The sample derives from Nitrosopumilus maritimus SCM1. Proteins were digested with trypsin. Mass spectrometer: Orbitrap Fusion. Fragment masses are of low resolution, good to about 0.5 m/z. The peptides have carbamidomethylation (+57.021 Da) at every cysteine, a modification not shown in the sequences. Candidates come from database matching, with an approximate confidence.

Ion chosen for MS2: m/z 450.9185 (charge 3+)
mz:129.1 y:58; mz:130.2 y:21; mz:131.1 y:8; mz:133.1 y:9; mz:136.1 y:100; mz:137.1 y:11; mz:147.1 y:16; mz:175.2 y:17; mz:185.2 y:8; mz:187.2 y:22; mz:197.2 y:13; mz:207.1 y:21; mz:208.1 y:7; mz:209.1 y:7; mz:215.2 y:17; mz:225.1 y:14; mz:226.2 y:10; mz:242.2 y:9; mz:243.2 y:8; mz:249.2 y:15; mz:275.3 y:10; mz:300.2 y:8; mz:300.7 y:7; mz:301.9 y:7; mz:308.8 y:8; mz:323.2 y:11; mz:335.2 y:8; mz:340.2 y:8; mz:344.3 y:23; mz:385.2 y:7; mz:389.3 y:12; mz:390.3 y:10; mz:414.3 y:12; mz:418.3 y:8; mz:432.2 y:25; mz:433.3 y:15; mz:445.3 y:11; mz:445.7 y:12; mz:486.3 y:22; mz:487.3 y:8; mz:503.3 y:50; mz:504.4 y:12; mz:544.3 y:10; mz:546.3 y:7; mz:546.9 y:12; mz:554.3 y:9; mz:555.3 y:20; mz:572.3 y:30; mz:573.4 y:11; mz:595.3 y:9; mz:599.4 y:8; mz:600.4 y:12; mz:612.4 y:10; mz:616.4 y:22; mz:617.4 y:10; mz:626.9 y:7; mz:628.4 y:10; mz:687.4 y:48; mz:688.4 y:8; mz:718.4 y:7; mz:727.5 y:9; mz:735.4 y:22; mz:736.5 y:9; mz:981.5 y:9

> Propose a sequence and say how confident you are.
{"KLQSDYLNNKK": "secure, 99%"}

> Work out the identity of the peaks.
y1 = 147.1; y2 = 275.3; y3 = 389.3; y4 = 503.3; y5 = 616.4; y5^2 = 308.8; y8 = 981.5; b2 = 242.2; b5 = 572.3; b6 = 735.4; y1-H2O = 129.1; y4-NH3 = 486.3; y5-NH3 = 599.4; y9-H2O^2 = 546.3; b5-H2O = 554.3; b6-NH3 = 718.4; y9^2 or b5-NH3 = 555.3; Y immonium = 136.1; y4-NH3 isotope = 487.3; y4 isotope = 504.4; b5 isotope = 573.4; y5 isotope = 617.4; b6 isotope = 736.5

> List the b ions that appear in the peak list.
b2, b5 and b6.

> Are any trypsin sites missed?
After K1 and K10; 2 in total.

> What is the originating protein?
Probable deoxyhypusine synthase 2 (Nmar_0928, A9A2B3), residues 344 to 354.

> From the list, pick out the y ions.
y1, y2, y3, y4, y5 and y8.